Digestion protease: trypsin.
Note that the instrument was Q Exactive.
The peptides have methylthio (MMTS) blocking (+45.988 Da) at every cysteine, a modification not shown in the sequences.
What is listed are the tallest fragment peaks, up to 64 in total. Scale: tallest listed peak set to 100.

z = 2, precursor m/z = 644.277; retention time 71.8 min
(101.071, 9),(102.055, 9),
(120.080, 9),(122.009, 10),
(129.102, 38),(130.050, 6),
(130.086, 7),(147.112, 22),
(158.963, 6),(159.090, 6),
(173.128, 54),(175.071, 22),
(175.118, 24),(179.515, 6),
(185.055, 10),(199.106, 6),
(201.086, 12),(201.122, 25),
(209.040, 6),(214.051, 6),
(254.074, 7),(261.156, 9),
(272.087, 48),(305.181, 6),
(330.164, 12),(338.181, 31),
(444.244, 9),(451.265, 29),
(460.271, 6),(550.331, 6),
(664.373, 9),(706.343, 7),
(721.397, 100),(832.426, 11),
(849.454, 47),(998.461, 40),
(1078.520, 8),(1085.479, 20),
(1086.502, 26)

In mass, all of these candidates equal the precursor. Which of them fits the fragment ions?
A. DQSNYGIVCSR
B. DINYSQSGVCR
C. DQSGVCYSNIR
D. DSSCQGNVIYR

Answer: D

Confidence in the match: very high
Assigned peaks:
175.118 y1
338.181 y2
451.265 y3
550.331 y4
664.373 y5
721.397 y6
849.454 y7
998.461 y8
1085.479 y9
832.426 y7-NH3
185.055 b2-H2O
272.087 b3-H2O
175.071 a2
101.071 Q immonium